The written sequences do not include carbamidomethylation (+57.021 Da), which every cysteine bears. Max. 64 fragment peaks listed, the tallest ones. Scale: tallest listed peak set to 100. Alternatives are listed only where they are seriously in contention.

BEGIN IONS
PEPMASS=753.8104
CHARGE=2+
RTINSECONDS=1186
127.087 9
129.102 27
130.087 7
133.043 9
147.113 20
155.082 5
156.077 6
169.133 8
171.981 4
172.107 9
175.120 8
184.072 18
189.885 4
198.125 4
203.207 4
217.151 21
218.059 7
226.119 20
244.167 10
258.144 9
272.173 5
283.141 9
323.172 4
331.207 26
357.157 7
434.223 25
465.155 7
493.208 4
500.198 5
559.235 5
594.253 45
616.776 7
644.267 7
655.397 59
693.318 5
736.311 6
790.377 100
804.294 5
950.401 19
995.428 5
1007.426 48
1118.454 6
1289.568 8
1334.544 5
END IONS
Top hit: GCGPQGCPVCSAEK (prob. 99%)
Theoretical neutral mass: 1505.6061 Da; Error: +0.1 ppm; Cleavages seen: 9 of 13; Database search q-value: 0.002; From protein: Mucin-2 (Fcgbpl1, E9PVG8); Residues: 2203-2216; Taxon: Mus musculus; Neutral mass: 1505.606 Da; Cleavage: one end was not made by the enzyme; Residues whose order the peaks leave open: G1-C2, P4-Q5, S11-E13
Matched peaks: y7 (790.377), y9 (1007.426), y5 (594.253), y1-H2O (129.102), y4 (434.223), y1 (147.113), int. PQ (226.119), y8 (950.401), int. GP-CO (127.087), int. GPQ (283.141), immonium C(cam) (133.043), y2-H2O (258.144), y12 (1289.568), y11^2 (616.776), b2 (218.059), int. PVCSAE (644.267), y1-NH3 (130.087), int. CPV (357.157), y10-NH3 (1118.454), b5 (500.198), y6 (693.318), int. GP (155.082), y10-H2O^2 (559.235), int. PQ-CO (198.125)

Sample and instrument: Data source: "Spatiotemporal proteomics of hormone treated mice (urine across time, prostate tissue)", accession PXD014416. The sample under study is from Mus musculus. Sample conditions: material: prostate; treatment: untreated; time: 8 weeks. Cleaved with trypsin. The instrument was Q Exactive, and the fragmentation method was HCD.